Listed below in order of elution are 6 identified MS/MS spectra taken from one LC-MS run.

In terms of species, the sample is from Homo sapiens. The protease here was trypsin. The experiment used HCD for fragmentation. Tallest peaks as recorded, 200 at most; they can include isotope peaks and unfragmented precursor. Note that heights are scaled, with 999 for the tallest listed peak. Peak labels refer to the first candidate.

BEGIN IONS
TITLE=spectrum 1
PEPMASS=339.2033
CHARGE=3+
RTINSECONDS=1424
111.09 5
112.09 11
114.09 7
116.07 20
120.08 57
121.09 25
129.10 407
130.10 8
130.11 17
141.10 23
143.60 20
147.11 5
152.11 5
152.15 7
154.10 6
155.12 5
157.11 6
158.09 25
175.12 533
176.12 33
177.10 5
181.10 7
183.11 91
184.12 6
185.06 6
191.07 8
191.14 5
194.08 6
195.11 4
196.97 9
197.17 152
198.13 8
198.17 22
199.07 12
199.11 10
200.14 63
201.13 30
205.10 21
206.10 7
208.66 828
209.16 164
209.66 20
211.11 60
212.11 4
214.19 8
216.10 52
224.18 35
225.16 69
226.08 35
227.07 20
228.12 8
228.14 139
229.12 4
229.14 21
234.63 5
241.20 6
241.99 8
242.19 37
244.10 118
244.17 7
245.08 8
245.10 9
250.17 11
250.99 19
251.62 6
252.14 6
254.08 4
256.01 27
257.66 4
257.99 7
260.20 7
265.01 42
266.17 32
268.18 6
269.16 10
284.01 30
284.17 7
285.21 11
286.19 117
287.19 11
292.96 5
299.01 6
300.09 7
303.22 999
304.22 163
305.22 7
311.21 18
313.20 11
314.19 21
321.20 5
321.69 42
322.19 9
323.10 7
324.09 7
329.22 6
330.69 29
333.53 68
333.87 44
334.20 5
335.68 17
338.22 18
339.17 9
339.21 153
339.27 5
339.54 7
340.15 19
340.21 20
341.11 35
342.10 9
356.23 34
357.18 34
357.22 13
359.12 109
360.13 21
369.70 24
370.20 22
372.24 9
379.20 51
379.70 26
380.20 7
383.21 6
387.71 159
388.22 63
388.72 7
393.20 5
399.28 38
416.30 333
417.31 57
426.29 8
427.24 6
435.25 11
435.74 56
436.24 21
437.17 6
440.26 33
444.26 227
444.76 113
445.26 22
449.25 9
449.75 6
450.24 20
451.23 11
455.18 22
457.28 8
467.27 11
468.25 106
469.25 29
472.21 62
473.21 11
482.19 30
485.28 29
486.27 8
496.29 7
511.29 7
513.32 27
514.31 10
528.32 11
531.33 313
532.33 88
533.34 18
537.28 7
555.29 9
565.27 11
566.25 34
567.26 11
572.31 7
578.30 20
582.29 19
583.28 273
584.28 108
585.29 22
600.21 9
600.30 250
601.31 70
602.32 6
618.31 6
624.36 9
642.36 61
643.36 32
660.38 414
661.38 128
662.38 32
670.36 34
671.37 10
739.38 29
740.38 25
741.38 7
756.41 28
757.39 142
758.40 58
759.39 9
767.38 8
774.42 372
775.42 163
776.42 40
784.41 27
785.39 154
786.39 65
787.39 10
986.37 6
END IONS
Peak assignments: 175.12 y1 | 303.22 y2 | 152.11 y2^2 | 416.30 y3 | 208.66 y3^2 | 531.33 y4 | 266.17 y4^2 | 660.38 y5 | 330.69 y5^2 | 774.42 y6 | 387.71 y6^2 | 444.26 y7^2 | 242.19 b2 | 356.23 b3 | 485.28 b4 | 600.30 b5 | 157.11 y1-H2O | 158.09 y1-NH3 | 285.21 y2-H2O | 286.19 y2-NH3 | 143.60 y2-NH3^2 | 399.28 y3-NH3 | 200.14 y3-NH3^2 | 513.32 y4-H2O | 257.66 y4-NH3^2 | 642.36 y5-H2O | 321.69 y5-H2O^2 | 756.41 y6-H2O | 757.39 y6-NH3 | 379.20 y6-NH3^2 | 435.25 y7-H2O^2 | 435.74 y7-NH3^2 | 224.18 b2-H2O | 225.16 b2-NH3 | 467.27 b4-H2O | 468.25 b4-NH3 | 234.63 b4-NH3^2 | 582.29 b5-H2O | 583.28 b5-NH3 | 214.19 a2 | 457.28 a4 | 572.31 a5 | 333.53 p-NH3^3 | 339.21 p^3 | 201.13 internal DL-CO | 216.10 internal NE-CO | 226.08 internal NE-H2O | 227.07 internal ED-H2O | 228.14 internal LN | 229.12 internal DL | 244.10 internal NE | 245.08 internal ED | 341.11 internal NED-H2O | 357.18 internal LNE | 357.22 internal DLK | 359.12 internal NED | 472.21 internal LNED | 112.09 immonium R-NH3 | 176.12 y1 isotope | 209.16 y3^2 isotope | 209.66 y3^2 2nd isotope | 229.14 internal LN isotope | 245.10 internal NE isotope | 287.19 y2-NH3 isotope | 304.22 y2 isotope | 305.22 y2 2nd isotope | 322.19 y5-H2O^2 isotope | 333.87 p-NH3^3 isotope | 334.20 p-NH3^3 2nd isotope | 339.54 p^3 isotope | 360.13 internal NED isotope | 379.70 y6-NH3^2 isotope | 388.22 y6^2 isotope | 388.72 y6^2 2nd isotope | 417.31 y3 isotope | 436.24 y7-NH3^2 isotope | 444.76 y7^2 isotope | 445.26 y7^2 2nd isotope | 469.25 b4-NH3 isotope | 532.33 y4 isotope | 533.34 y4 2nd isotope | 584.28 b5-NH3 isotope | 585.29 b5-NH3 2nd isotope | 601.31 b5 isotope | 643.36 y5-H2O isotope | 661.38 y5 isotope | 662.38 y5 2nd isotope | 758.40 y6-NH3 isotope | 759.39 y6-NH3 2nd isotope | 775.42 y6 isotope | 776.42 y6 2nd isotope
Sequence: KLNEDLKR
Est. probability: 0.99
Bond coverage: 7 of 7
Taxon: Homo sapiens

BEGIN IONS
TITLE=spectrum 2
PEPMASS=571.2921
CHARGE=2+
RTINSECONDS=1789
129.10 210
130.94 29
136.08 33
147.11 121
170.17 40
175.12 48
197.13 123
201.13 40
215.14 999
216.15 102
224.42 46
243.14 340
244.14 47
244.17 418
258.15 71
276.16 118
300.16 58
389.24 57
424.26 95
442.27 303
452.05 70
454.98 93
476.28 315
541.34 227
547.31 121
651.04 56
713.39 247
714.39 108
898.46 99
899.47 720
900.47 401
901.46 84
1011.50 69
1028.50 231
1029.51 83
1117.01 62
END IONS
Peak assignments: 147.11 y1 | 244.17 y2 | 442.27 y4 | 541.34 y5 | 713.39 y7 | 899.47 y9 | 1028.50 y10 | 243.14 b2 | 300.16 b3 | 129.10 y1-H2O | 424.26 y4-H2O | 215.14 a2 | 197.13 internal VP | 216.15 a2 isotope | 714.39 y7 isotope | 900.47 y9 isotope | 901.46 y9 2nd isotope | 1029.51 y10 isotope
Sequence: LEGQ(+0.98)GDVPTPK
Est. probability: 0.99
Bond coverage: 8 of 10
Taxon: Homo sapiens

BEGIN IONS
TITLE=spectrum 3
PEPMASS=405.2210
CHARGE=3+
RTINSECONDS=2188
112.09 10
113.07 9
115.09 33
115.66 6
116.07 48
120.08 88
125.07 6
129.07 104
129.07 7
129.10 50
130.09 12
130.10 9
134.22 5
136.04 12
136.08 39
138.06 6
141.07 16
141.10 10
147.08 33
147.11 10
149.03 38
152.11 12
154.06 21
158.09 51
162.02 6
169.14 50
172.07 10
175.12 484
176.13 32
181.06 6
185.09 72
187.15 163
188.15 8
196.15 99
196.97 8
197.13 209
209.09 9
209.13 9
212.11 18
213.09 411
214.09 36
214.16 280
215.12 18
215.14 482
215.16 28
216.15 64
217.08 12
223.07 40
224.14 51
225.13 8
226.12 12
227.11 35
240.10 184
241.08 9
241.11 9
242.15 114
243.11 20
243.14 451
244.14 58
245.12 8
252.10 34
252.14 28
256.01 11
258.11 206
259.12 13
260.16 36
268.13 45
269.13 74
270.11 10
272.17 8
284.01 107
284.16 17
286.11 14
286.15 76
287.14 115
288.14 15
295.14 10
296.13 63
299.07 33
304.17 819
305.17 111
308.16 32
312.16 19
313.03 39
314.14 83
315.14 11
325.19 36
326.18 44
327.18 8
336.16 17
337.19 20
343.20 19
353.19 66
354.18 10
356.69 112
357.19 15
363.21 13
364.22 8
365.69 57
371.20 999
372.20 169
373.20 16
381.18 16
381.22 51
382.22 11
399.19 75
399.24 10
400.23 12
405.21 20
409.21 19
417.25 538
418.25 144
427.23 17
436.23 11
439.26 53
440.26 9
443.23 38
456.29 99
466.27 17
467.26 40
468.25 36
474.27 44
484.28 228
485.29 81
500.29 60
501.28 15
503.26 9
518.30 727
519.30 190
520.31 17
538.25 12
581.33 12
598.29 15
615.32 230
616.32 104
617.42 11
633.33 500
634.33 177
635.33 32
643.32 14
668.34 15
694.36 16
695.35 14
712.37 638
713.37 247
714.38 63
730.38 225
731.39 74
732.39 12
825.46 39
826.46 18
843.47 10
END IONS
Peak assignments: 175.12 y1 | 304.17 y2 | 417.25 y3 | 209.13 y3^2 | 518.30 y4 | 633.33 y5 | 730.38 y6 | 365.69 y6^2 | 843.47 y7 | 243.14 b2 | 371.20 b3 | 484.28 b4 | 158.09 y1-NH3 | 286.15 y2-H2O | 287.14 y2-NH3 | 399.24 y3-H2O | 400.23 y3-NH3 | 500.29 y4-H2O | 501.28 y4-NH3 | 615.32 y5-H2O | 308.16 y5-H2O^2 | 712.37 y6-H2O | 356.69 y6-H2O^2 | 825.46 y7-H2O | 225.13 b2-H2O | 353.19 b3-H2O | 466.27 b4-H2O | 467.26 b4-NH3 | 215.14 a2 | 343.20 a3 | 456.29 a4 | 185.09 internal PD-CO | 213.09 internal PD | 214.16 internal QL-CO | 217.08 internal DT | 240.10 internal EQ-H2O | 242.15 internal QL | 258.11 internal EQ | 296.13 internal PDT-H2O | 314.14 internal PDT | 326.18 internal LPD | 427.23 internal LPDT | 468.25 internal EQLP | 112.09 immonium R-NH3 | 176.13 y1 isotope | 214.09 internal PD isotope | 215.16 internal QL-CO isotope | 216.15 a2 isotope | 241.11 internal EQ-H2O isotope | 244.14 b2 isotope | 259.12 internal EQ isotope | 288.14 y2-NH3 isotope | 305.17 y2 isotope | 315.14 internal PDT isotope | 327.18 internal LPD isotope | 357.19 y6-H2O^2 isotope | 372.20 b3 isotope | 373.20 b3 2nd isotope | 418.25 y3 isotope | 485.29 b4 isotope | 519.30 y4 isotope | 520.31 y4 2nd isotope | 616.32 y5-H2O isotope | 634.33 y5 isotope | 635.33 y5 2nd isotope | 713.37 y6-H2O isotope | 714.38 y6-H2O 2nd isotope | 731.39 y6 isotope | 732.39 y6 2nd isotope | 826.46 y7-H2O isotope
Sequence: LEQLPDTIER
Est. probability: 0.99
Bond coverage: 8 of 9
Taxon: Homo sapiens

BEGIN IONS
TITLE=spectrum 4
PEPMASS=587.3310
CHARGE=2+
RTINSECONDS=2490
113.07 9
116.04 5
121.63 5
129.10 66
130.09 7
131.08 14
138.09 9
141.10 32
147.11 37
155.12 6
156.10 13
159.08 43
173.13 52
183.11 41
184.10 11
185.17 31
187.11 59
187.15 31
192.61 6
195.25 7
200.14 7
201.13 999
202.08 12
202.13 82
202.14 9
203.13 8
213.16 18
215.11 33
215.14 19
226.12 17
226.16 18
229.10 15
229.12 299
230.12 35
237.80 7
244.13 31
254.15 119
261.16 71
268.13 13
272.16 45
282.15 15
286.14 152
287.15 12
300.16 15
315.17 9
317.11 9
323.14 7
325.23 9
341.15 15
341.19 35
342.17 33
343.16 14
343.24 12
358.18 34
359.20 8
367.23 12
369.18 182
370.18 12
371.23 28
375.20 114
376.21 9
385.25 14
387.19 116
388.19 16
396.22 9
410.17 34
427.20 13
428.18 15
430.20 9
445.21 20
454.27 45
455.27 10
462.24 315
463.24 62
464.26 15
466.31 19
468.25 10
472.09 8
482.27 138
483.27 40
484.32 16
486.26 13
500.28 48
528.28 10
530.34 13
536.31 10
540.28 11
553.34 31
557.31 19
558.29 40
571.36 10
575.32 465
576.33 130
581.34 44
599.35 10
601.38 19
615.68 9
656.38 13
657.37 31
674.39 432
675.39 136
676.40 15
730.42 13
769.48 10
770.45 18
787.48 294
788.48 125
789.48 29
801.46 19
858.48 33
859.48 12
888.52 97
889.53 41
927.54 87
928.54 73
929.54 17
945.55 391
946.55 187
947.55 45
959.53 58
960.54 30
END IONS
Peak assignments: 147.11 y1 | 261.16 y2 | 375.20 y3 | 462.24 y4 | 575.32 y5 | 674.39 y6 | 787.48 y7 | 888.52 y8 | 945.55 y9 | 229.12 b2 | 286.14 b3 | 387.19 b4 | 500.28 b5 | 599.35 b6 | 129.10 y1-H2O | 130.09 y1-NH3 | 244.13 y2-NH3 | 358.18 y3-NH3 | 445.21 y4-NH3 | 557.31 y5-H2O | 558.29 y5-NH3 | 656.38 y6-H2O | 657.37 y6-NH3 | 770.45 y7-NH3 | 927.54 y9-H2O | 268.13 b3-H2O | 369.18 b4-H2O | 482.27 b5-H2O | 581.34 b6-H2O | 201.13 a2 | 359.20 a4 | 131.08 internal GT-CO | 159.08 internal GT | 185.17 internal LV-CO | 187.15 internal TL-CO | 202.08 internal SN | 213.16 internal LV | 215.14 internal TL | 229.10 internal NN | 254.15 internal LGT-H2O | 272.16 internal LGT | 315.17 internal LSN | 371.23 internal GTLV | 385.25 internal LGTL | 202.13 a2 isotope | 203.13 a2 2nd isotope | 230.12 b2 isotope | 287.15 b3 isotope | 370.18 b4-H2O isotope | 376.21 y3 isotope | 388.19 b4 isotope | 463.24 y4 isotope | 483.27 b5-H2O isotope | 576.33 y5 isotope | 675.39 y6 isotope | 676.40 y6 2nd isotope | 788.48 y7 isotope | 789.48 y7 2nd isotope | 889.53 y8 isotope | 928.54 y9-H2O isotope | 929.54 y9-H2O 2nd isotope | 946.55 y9 isotope | 947.55 y9 2nd isotope
Sequence: N(+0.98)LGTLVLSNNK
Est. probability: 0.99
Bond coverage: 9 of 10
Taxon: Homo sapiens

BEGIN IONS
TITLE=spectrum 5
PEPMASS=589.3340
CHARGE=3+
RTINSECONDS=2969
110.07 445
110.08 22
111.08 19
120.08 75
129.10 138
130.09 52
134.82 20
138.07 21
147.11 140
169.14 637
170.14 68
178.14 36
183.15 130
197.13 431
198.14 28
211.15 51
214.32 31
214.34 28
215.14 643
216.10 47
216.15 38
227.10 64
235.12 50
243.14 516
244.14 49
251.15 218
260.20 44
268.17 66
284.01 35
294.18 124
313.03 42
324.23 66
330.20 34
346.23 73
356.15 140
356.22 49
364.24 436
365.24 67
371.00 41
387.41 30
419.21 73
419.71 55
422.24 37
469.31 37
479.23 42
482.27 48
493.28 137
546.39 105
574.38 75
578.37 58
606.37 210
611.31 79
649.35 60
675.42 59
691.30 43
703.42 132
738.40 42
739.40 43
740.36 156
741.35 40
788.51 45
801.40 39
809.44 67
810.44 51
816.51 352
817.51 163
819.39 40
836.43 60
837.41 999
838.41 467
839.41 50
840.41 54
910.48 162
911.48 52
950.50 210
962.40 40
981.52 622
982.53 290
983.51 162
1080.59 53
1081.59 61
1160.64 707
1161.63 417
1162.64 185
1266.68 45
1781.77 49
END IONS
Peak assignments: 147.11 y1 | 294.18 y2 | 482.27 y4 | 611.31 y5 | 740.36 y6 | 837.41 y7 | 419.21 y7^2 | 950.50 y8 | 1160.64 y10 | 649.35 y11^2 | 243.14 b2 | 356.22 b3 | 469.31 b4 | 606.37 b5 | 703.42 b6 | 816.51 b7 | 129.10 y1-H2O | 130.09 y1-NH3 | 819.39 y7-H2O | 215.14 a2 | 578.37 a5 | 675.42 a6 | 788.51 a7 | 183.15 internal PI-CO | 211.15 internal PI | 227.10 internal PE | 235.12 internal HP | 251.15 internal LH | 324.23 internal PII | 356.15 internal PEQ(+0.98) | 364.24 internal LLH | 493.28 internal ELLH | 691.30 internal PEQ(+0.98)STF | 110.07 immonium H | 120.08 immonium F | 111.08 immonium H isotope | 216.15 a2 isotope | 244.14 b2 isotope | 365.24 internal LLH isotope | 817.51 b7 isotope | 838.41 y7 isotope | 839.41 y7 2nd isotope | 840.41 y7 3rd isotope | 1161.63 y10 isotope | 1162.64 y10 2nd isotope
Sequence: LELLHPIIPEQ(+0.98)STFK
Est. probability: 0.99
Bond coverage: 12 of 14
Taxon: Homo sapiens
Probably co-isolated: PVATAFAEMLK, charge 2, m/z 589.32; its peaks: 197.13 b2 | 260.20 y2 | 268.17 b3 | 738.40 y6 | 809.44 y7 | 910.48 y8 | 981.52 y9 | 1080.59 y10

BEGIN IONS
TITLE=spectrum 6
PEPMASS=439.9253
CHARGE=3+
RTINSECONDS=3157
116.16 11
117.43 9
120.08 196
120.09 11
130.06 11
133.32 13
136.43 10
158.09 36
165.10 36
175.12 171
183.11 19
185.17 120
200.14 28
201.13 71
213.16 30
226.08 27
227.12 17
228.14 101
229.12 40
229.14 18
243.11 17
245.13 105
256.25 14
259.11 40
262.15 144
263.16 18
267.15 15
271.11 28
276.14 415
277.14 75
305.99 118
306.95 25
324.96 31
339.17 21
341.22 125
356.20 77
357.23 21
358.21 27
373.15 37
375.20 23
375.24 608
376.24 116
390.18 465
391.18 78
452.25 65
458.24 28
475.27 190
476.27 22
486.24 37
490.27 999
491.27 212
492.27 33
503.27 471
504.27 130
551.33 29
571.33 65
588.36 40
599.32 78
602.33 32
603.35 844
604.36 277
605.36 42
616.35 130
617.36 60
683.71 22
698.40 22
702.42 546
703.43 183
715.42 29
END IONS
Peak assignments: 175.12 y1 | 262.15 y2 | 375.24 y3 | 490.27 y4 | 603.35 y5 | 702.42 y6 | 276.14 b2 | 390.18 b3 | 503.27 b4 | 616.35 b5 | 715.42 b6 | 158.09 y1-NH3 | 245.13 y2-NH3 | 357.23 y3-H2O | 358.21 y3-NH3 | 259.11 b2-NH3 | 373.15 b3-NH3 | 486.24 b4-NH3 | 599.32 b5-NH3 | 698.40 b6-NH3 | 475.27 a4 | 588.36 a5 | 183.11 internal LS-H2O | 185.17 internal IV-CO | 200.14 internal NL-CO | 201.13 internal LS | 213.16 internal IV | 228.14 internal NL | 229.12 internal LD | 243.11 internal QN | 341.22 internal NLI | 356.20 internal QNL | 120.08 immonium F | 229.14 internal NL isotope | 263.16 y2 isotope | 277.14 b2 isotope | 376.24 y3 isotope | 391.18 b3 isotope | 476.27 a4 isotope | 491.27 y4 isotope | 492.27 y4 2nd isotope | 504.27 b4 isotope | 604.36 y5 isotope | 605.36 y5 2nd isotope | 617.36 b5 isotope | 703.43 y6 isotope
Sequence: FQNLIVLDLSR
Est. probability: 0.99
Bond coverage: 9 of 10
Taxon: Homo sapiens